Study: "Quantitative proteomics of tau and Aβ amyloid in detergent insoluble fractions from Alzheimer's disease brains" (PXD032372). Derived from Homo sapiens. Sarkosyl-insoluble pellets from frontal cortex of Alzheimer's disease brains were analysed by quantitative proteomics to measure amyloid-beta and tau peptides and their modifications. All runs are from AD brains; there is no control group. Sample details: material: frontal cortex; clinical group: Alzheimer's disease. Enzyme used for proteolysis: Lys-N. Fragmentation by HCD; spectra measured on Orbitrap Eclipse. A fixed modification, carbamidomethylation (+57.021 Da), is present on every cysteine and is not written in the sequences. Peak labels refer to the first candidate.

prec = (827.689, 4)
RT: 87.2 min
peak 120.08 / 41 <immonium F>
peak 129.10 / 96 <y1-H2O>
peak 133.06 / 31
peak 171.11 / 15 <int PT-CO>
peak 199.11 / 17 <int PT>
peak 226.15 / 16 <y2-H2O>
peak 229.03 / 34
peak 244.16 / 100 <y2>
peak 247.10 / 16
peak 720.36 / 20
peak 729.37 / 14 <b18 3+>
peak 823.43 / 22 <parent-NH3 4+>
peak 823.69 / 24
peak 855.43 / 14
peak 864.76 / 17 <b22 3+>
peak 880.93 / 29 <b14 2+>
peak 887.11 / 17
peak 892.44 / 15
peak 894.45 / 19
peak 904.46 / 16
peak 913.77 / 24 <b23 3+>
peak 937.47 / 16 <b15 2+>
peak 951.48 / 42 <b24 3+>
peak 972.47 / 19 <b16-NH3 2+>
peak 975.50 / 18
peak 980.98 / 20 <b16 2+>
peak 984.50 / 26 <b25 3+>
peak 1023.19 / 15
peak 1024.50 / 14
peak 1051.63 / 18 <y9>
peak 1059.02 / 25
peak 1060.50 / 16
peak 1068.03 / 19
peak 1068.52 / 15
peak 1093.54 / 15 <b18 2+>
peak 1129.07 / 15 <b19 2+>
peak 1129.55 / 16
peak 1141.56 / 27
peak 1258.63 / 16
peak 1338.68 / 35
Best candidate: KIIFEDDRCLAFHDISPQAPTHFLVIPK (very likely, 90%)
Modified residues: only the fixed ones; Calculated monoisotopic mass: 3306.7223 Da; Explained intensity: 57%; Bond coverage: 10 of 27; Source protein: Adenosine 5'-monophosphoramidase HINT1 (HINT1, P49773); Location: 30-57; Taxon: Homo sapiens; Neutral mass: 3306.727 Da